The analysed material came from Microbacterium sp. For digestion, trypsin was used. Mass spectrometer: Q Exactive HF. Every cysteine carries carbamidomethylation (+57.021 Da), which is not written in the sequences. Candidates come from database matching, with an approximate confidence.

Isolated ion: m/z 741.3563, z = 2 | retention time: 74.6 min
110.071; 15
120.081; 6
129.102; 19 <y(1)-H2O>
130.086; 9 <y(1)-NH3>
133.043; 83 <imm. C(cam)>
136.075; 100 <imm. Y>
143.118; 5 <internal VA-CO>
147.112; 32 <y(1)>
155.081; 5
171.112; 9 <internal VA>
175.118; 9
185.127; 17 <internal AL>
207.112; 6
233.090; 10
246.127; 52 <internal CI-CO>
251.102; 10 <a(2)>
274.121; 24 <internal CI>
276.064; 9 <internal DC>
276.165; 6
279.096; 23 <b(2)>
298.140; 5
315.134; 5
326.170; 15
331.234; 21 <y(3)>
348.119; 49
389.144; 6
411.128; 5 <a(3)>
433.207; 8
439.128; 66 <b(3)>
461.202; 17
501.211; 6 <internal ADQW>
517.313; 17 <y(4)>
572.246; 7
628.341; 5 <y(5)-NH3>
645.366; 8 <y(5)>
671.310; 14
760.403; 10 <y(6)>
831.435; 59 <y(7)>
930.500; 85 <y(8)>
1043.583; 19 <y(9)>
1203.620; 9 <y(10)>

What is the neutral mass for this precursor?
The value is 1480.698 Da, the product of (m/z − 1.00728) and 2.

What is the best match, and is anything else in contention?
YDCIVADQWALK, 99%

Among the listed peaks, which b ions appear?
b2 and b3.